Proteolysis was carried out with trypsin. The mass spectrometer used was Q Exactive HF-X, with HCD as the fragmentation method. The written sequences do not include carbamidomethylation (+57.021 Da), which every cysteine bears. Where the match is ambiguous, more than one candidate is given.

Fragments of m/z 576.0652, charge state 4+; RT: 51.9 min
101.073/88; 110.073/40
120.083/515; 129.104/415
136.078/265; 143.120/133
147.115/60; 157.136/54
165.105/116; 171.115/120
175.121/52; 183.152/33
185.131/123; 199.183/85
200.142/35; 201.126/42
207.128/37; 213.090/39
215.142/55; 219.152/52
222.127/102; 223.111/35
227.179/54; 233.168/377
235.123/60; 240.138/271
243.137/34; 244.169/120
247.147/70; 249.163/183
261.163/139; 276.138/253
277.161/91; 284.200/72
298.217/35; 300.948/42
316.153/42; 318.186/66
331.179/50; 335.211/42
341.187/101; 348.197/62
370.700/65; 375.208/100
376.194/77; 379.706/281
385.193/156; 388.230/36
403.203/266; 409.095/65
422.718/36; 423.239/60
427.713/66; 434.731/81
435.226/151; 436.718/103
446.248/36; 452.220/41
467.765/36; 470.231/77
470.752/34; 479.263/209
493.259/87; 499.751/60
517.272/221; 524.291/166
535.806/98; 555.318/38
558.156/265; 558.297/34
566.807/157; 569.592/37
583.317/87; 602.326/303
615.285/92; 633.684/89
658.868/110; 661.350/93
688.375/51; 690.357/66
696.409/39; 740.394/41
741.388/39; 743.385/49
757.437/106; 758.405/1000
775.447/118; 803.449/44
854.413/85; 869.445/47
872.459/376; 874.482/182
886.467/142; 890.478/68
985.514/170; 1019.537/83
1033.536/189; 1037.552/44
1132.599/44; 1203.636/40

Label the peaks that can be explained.
101.073: imm(Q); 110.073: imm(H); 120.083: imm(F); 136.078: imm(Y); 143.120: int. AV-CO; 157.136: int. IA-CO; 171.115: int. AV; 175.121: y1; 185.131: int. IA; 199.183: int. II-CO; 207.128: int. PH-CO; 213.090: int. PD; 215.142: int. EI-CO; 219.152: int. VF-CO; 222.127: b2-H2O; 223.111: b2-NH3; 227.179: int. II; 235.123: int. PH; 240.138: b2; 243.137: int. EI; 247.147: int. VF; 276.138: int. FQ; 284.200: int. IAV; 298.217: int. IIA; 318.186: int. AVF; 331.179: y5²⁺; 341.187: int. PDK; 370.700: y6-H2O²⁺; 375.208: a3; 379.706: y6²⁺; 385.193: b3-H2O; 403.203: b3; 423.239: y3; 427.713: b7-H2O²⁺; 434.731: y7-H2O²⁺; 435.226: y7-NH3²⁺; 436.718: b7²⁺; 446.248: int. AVFQ; 470.231: int. PDKE; 493.259: b8²⁺; 517.272: y8²⁺; 524.291: y4; 558.297: y9-NH3²⁺; 566.807: y9²⁺; 583.317: int. PDKEI; 602.326: y10²⁺; 615.285: b5; 633.684: y16³⁺; 658.868: y11²⁺; 661.350: y5; 740.394: y6-H2O; 743.385: b6; 758.405: y6; 854.413: b7-H2O; 869.445: y7-NH3; 886.467: y7; 985.514: b8; 1033.536: y8; 1132.599: y9; 1203.636: y10

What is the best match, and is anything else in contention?
1. (pyro)-QKYPDKEIIAVFQPHTFTR | 98%
Likely co-fragmented peptide: LYAISMIDPK, charge 2, m/z 575.82; its peaks: 147.115: y1; 244.169: y2; 277.161: b2; 348.197: b3; 690.357: y6; 803.449: y7; 874.482: y8; 1037.552: y9